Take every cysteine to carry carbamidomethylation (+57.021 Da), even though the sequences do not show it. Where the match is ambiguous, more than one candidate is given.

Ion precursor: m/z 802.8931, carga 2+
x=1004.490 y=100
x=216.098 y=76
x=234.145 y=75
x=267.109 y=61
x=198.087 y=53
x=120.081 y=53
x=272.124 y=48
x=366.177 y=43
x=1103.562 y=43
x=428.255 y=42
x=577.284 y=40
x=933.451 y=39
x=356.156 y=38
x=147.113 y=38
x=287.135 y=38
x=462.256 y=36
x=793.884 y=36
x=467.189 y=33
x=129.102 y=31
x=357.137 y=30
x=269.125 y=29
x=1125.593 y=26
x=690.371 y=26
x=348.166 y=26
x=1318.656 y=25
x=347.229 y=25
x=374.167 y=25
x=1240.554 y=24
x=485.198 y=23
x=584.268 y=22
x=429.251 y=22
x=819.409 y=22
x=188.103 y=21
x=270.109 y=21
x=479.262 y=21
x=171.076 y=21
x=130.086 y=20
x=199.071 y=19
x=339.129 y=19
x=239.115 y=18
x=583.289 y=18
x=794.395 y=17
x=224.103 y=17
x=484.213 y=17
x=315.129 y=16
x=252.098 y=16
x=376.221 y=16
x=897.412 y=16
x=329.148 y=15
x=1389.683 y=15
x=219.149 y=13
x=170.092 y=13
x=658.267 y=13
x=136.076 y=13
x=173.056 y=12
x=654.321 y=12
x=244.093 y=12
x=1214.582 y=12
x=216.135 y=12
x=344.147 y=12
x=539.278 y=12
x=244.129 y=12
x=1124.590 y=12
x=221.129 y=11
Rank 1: QSASQVANEIDDISK [0.99]
Molecular formula: C65H109N19O28
Calculated monoisotopic mass: 1603.7689 Da
Precursor neutral mass: 1603.772 Da
Residues whose order the peaks leave open: Q1-S2
Peak assignments: 147.113 (y(1)), 234.145 (y(2)), 347.229 (y(3)), 462.256 (y(4)), 577.284 (y(5)), 690.371 (y(6)), 819.409 (y(7)), 933.451 (y(8)), 1004.490 (y(9)), 1103.562 (y(10)), 1318.656 (y(12)), 1389.683 (y(13)), 216.098 (b(2)), 287.135 (b(3)), 374.167 (b(4)), 129.102 (y(1)-H2O), 130.086 (y(1)-NH3), 216.135 (y(2)-H2O), 1214.582 (y(11)-NH3), 198.087 (b(2)-H2O), 199.071 (b(2)-NH3), 269.125 (b(3)-H2O), 270.109 (b(3)-NH3), 356.156 (b(4)-H2O), 357.137 (b(4)-NH3), 484.213 (b(5)-H2O), 485.198 (b(5)-NH3), 583.289 (b(6)-H2O), 584.268 (b(6)-NH3), 654.321 (b(7)-H2O), 897.412 (b(9)-H2O), 1240.554 (b(12)-H2O), 188.103 (a(2)), 793.884 (parent-H2O^2+), 244.093 (int NE), 315.129 (int ANE), 344.147 (int IDD)

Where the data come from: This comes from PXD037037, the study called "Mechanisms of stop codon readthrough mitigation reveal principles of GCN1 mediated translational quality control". Species in the dataset: Caenorhabditis elegans and Homo sapiens. The protease used was trypsin. Acquisition: HCD on Q Exactive HF.